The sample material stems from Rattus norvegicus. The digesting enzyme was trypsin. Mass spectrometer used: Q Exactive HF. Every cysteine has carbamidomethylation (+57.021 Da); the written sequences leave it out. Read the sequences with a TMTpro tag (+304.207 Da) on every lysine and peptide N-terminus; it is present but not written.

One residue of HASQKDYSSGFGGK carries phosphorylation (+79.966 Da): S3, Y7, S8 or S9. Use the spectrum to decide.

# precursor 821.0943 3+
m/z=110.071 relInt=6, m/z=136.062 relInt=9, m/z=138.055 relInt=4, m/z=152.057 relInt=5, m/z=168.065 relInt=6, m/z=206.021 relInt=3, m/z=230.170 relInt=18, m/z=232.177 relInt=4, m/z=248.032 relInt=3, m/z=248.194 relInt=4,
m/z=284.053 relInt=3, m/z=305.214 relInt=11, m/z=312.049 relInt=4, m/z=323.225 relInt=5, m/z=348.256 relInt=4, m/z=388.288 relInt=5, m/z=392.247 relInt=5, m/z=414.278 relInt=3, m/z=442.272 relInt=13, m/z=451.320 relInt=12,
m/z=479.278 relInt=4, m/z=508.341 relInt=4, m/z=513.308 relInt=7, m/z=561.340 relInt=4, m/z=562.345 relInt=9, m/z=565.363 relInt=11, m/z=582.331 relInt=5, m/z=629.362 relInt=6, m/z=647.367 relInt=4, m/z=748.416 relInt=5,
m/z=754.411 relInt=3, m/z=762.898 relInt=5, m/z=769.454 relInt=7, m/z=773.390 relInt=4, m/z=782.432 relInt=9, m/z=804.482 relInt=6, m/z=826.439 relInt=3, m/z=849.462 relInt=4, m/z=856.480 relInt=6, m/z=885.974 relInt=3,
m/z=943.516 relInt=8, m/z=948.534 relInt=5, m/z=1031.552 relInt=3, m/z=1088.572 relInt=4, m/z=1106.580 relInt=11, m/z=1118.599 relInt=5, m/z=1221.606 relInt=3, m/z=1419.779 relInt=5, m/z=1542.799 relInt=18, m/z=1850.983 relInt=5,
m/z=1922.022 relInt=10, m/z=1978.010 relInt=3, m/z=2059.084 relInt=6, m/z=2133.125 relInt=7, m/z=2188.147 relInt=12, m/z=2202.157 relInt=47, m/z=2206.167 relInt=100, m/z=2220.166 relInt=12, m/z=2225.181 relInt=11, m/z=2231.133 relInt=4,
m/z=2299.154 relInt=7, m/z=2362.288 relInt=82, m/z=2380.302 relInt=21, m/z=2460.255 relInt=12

The modification sits at S3, so the peptide is HAS[Phospho]QKDYSSGFGGK. The evidence from y8 at 1106.580 and y9 at 1221.606 fits S3 and not Y7. Supporting ion data: y7 at 943.516, y8 at 1106.580 and y9 at 1221.606. Fit: S3, not S8. Evidence: y6 at 856.480, y7 at 943.516 and y8 at 1106.580. Fits S3. Does not fit S9.

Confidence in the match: 99%
Fragment ions:
110.071  immonium H
305.214  cleaved tag
414.278  a1
442.272  b1
451.320  y1
508.341  y2
513.308  b2
565.363  y3
582.331  b3-H3PO4
629.362  b6-H3PO4²⁺
754.411  b8-H3PO4²⁺
769.454  y5
826.439  b10-H3PO4²⁺
856.480  y6
943.516  y7
1088.572  y8-H2O
1106.580  y8
1221.606  y9
1850.983  y12-H3PO4
1922.022  y13-H3PO4